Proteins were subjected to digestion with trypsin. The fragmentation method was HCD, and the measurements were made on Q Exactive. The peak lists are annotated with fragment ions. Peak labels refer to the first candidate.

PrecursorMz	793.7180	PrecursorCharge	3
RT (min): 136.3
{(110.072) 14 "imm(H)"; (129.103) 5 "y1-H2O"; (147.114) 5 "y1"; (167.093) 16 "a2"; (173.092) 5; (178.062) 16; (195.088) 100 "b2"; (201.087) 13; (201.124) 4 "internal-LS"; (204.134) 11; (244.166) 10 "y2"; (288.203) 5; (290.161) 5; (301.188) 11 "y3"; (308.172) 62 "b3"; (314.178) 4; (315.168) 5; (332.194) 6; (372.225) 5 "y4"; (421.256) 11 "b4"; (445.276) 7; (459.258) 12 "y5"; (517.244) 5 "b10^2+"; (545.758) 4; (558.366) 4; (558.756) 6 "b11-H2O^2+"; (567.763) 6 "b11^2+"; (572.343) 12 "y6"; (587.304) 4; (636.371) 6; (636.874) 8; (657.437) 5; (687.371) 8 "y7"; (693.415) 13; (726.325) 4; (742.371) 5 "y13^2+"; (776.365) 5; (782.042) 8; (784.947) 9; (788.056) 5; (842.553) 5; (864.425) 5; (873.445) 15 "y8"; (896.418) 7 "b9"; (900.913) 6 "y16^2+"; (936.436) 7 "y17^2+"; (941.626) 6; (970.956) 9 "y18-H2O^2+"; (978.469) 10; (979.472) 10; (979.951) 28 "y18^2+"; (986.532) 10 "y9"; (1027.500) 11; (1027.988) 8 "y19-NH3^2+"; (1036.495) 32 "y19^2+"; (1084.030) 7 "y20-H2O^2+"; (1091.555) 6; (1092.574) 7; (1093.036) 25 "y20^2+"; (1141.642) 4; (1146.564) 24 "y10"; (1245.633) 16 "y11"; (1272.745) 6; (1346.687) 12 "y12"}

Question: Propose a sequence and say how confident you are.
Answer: GHLLSASDDHTVC(cam)LWDISAGPK
Conf.: firm, 99%

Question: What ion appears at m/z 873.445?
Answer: The annotation at m/z 873.445 is y8, which stands for the last 8 residues (WDISAGPK), charge 1+.

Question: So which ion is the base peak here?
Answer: m/z: 195.088 | Ion: b2 | Description: the first 2 residues (GH), charge 1+

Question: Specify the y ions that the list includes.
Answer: y1, y2, y3, y4, y5, y6, y7, y8, y9, y10, y11, y12, y13, y16, y17, y18, y19 and y20.

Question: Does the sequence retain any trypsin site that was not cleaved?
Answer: Missed sites: 0.